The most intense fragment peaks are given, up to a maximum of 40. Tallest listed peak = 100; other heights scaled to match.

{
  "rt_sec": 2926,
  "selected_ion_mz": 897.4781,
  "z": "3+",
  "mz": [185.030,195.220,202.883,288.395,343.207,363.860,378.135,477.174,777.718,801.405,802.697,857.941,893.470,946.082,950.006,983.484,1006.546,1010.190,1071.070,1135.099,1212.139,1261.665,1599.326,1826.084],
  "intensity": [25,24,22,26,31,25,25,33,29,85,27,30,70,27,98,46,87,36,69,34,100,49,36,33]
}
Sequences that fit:
* APVGPQELLALPNSAADLEAFSRPAR - 90%
Mods: none; Elemental formula: C119H192N34O37; Error: -2.3 ppm; Matched intensity: 61%; From protein: tRNA-intron lyase (CTHT_0069270, G0SHA1); Location: 294-319
Explained peaks: {"1212.139": "y23^2+", "950.006": "y18^2+", "1006.546": "y19^2+", "801.405": "y15^2+", "893.470": "y17^2+", "1071.070": "y20^2+", "1261.665": "y24^2+", "1135.099": "y21^2+", "343.207": "y3", "857.941": "y16^2+"}

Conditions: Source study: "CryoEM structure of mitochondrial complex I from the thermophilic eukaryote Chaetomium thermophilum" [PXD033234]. The biological material was derived from Thermochaetoides thermophila. Purified complex I reduced with TCEP, alkylated with IAA, digested on S-Trap, C18 desalted; nanoLC on 50 cm C18 column, 45 min gradient, Orbitrap Fusion Lumos data-dependent HCD. The sample: material: purified mitochondrial complex I. Peptides were produced with trypsin as the protease. The mass spectrometer used was Orbitrap Fusion Lumos, with HCD as the fragmentation method.